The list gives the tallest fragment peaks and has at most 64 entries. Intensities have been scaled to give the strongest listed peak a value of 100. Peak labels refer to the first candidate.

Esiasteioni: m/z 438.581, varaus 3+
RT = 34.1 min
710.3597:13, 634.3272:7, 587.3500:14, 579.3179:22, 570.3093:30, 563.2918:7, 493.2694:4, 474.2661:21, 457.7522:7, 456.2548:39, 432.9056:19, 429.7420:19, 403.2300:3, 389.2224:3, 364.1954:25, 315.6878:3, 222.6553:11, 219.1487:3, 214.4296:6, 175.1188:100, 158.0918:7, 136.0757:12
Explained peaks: 175.1188 = y1, 403.2300 = y3, 474.2661 = y4, 587.3500 = y5, 429.7420 = y7++, 579.3179 = y10++, 456.2548 = b4, 364.1954 = b6++, 570.3093 = b10++, 158.0918 = y1-NH3, 710.3597 = b6-NH3, 432.9056 = precursor-NH3+++
Leading candidate: RLADRDLALDR
Match confidence: 0.99
Modified residues: none
Molecular formula: C54H96N20O18
Explained intensity: 83%
Backbone bonds with an ion: 6 of 10

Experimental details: Sample details: organism: Homo sapiens (ancient); material: dental calculus; extract: demineralized, SP3 protein extraction. Digestion: trypsin. Instrument: Q Exactive.